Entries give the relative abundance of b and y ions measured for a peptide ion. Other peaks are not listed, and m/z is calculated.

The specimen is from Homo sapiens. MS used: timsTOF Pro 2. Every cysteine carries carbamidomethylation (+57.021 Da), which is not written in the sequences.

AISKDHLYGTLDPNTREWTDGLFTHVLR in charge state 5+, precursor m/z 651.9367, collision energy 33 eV
313.193 69 y5++
443.269 50 y7++
471.780 93 y8++
493.259 100 b9++
625.378 60 y5
652.341 93 b6
765.425 48 b7
772.446 17 y6
922.974 17 y15++
928.489 17 b8
942.552 45 y8
971.500 81 y16++
1158.627 21 y10
1164.590 55 y20++
1186.069 21 b21++

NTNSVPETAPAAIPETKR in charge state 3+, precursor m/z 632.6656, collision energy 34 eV
372.224 61 y6++
491.788 100 y9++
533.304 11 y4
630.357 77 y5
690.878 30 y13++
743.441 26 y6
885.515 14 y8
914.421 46 b9
982.568 27 y9
1053.605 24 y10

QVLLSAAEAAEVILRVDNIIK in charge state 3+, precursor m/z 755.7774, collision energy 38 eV
228.134 97 b2
260.197 54 y2
341.218 62 b3
429.264 16 y7++
454.302 49 b4
487.324 76 y4
542.348 32 y9++
591.882 37 y10++
602.351 43 y5
727.440 29 y13++
791.962 51 y14++
812.451 47 b8
827.480 66 y15++
857.520 74 y7
862.999 71 y16++
890.004 100 b17++
906.515 63 y17++
963.057 54 y18++
970.604 35 y8
1003.568 57 b19++
1019.599 37 y19++
1083.688 25 y9
1182.636 15 b12
1382.837 96 y12
1453.874 15 y13
1582.916 15 y14

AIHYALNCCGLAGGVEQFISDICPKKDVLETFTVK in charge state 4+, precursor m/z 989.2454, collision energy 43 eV
322.187 84 b3
472.226 49 b8++
494.297 54 y4
526.287 24 y9++
552.242 55 b9++
556.288 24 b5
580.752 24 b10++
590.335 49 y10++
595.345 23 y5
637.294 64 b11++
669.372 21 b6
672.813 45 b12++
701.324 31 b13++
702.909 11 y12++
783.415 10 b7
837.472 10 y7
839.466 23 y14++
896.979 10 y15++
940.495 13 y16++
943.445 10 b8
981.453 23 b18++
997.037 12 y17++
1051.567 11 y9
1070.572 46 y18++
1134.601 30 y19++
1160.498 11 b10
1195.567 66 b22++
1199.122 25 y20++
1273.582 30 b11
1277.167 45 y22++
1305.678 91 y23++
1341.196 100 y24++
1344.619 11 b12
1388.156 24 b25++
1401.640 25 b13
1426.249 23 y26++
1458.662 38 b14
1506.265 54 y27++
1557.730 21 b15

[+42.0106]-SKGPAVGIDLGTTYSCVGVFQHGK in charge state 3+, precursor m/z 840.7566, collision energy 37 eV
308.664 48 y5++
315.166 23 b3
341.193 6 y3
358.198 31 y6++
376.719 29 b8++
434.232 33 b9++
436.243 17 y8++
469.252 24 y4
483.256 38 b5
490.774 17 b10++
516.258 35 y9++
519.285 7 b11++
559.774 39 y10++
569.809 48 b12++
582.325 32 b6
616.320 29 y5
620.333 7 b13++
639.346 6 b7
641.306 39 y11++
691.830 27 y12++
701.864 13 b14++
715.389 43 y6
742.354 32 y13++
745.380 30 b15++
752.430 16 b8
770.864 34 y14++
772.410 100 y7
827.406 26 y15++
867.457 66 b9
871.478 57 y8
884.920 14 y16++
969.973 46 y18++
980.541 48 b10
1031.509 54 y9
1037.563 8 b11
1055.025 38 y20++
1103.552 36 y21++
1118.541 44 y10
1132.062 40 y22++
1138.610 28 b12
1187.578 14 b23++
1196.110 17 y23++
1239.658 38 b13
1281.604 29 y11
1382.652 6 y12
1402.721 13 b14
1483.700 14 y13
1489.753 26 b15

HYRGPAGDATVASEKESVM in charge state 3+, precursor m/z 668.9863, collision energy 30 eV
249.127 30 y2
301.130 15 b2
370.185 8 b7++
427.699 75 b8++
457.231 35 b3
463.217 38 b9++
465.201 8 y4
513.741 84 b10++
514.252 65 b4
563.275 27 b11++
593.296 27 y5
598.794 100 b12++
642.310 16 b13++
682.342 27 b6
697.827 43 y14++
706.831 26 b14++
722.339 27 y6
770.879 26 b15++
809.371 17 y7
854.390 16 b8
878.916 40 b17++
880.408 36 y8
925.427 24 b9
928.450 40 b18++
979.477 41 y9
1026.475 27 b10
1080.524 8 y10
1125.544 40 b11
1151.561 15 y11
1196.581 15 b12
1283.613 19 b13